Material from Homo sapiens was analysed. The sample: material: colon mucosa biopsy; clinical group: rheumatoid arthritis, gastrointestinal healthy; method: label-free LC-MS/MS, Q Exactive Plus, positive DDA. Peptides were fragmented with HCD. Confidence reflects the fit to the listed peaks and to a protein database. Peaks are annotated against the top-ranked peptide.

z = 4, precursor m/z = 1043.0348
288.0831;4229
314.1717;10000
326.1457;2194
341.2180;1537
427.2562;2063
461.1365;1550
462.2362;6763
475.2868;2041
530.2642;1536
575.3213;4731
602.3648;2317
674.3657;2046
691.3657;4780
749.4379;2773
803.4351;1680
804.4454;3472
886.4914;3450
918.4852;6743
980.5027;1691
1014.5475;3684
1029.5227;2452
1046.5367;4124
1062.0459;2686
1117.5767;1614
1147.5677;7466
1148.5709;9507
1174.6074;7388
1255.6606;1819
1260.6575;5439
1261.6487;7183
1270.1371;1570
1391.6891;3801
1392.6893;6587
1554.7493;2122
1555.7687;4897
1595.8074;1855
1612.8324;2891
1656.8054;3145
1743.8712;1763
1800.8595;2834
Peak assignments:
y3 462.2362
y4 575.3213
y6 803.4351
y9 1147.5677
y10 1260.6575
y11 1391.6891
y12 1554.7493
int(AVIG) 341.2180
y9+i 1148.5709
Rank 1: [Acetyl]-LDENEGIYVQDVKTGKVRAVIGSTYMLTQDEVLWEK
Match confidence: 60%
Other possibilities: nothing close
Measured neutral mass: 4168.110 Da